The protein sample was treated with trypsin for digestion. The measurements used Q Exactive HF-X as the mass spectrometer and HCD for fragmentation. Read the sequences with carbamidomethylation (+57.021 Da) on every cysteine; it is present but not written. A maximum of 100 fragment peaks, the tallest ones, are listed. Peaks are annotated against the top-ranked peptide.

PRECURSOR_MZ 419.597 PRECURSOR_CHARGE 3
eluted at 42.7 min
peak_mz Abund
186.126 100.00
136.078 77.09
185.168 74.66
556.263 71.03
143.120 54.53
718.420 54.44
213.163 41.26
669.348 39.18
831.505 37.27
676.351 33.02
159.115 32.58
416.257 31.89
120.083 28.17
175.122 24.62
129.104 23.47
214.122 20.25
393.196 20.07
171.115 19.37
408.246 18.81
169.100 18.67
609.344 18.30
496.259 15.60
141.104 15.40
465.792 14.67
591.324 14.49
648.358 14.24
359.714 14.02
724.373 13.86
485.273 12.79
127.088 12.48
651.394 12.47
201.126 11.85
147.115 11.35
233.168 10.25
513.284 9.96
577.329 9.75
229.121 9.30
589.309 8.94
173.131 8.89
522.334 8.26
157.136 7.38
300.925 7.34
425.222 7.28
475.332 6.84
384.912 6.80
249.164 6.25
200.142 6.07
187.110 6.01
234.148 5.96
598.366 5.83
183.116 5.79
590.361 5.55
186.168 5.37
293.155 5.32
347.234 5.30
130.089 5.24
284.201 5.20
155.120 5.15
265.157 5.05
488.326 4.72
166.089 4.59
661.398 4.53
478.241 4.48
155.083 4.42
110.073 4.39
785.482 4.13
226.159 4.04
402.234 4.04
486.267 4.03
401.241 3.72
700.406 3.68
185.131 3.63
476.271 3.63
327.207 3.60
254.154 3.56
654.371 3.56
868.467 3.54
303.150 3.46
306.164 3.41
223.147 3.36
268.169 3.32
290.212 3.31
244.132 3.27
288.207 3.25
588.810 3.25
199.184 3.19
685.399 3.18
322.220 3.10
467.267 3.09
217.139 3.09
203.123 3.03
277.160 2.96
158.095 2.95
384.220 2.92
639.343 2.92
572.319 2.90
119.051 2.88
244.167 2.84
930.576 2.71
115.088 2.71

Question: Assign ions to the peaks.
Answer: 129.104 (y1-H2O), 130.089 (y1-NH3), 147.115 (y1), 186.126 (a2), 214.122 (b2), 234.148 (y2), 327.207 (b3), 347.234 (y3), 359.714 (y7 2+), 416.257 (y8 2+), 465.792 (y9 2+), 475.332 (y4), 522.334 (y10 2+), 590.361 (y5), 661.398 (y6), 700.406 (y7-H2O), 718.420 (y7), 831.505 (y8), 930.576 (y9)

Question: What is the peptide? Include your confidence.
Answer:
1) NVLVIGADKLSK [99%]

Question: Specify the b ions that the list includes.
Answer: b2 and b3.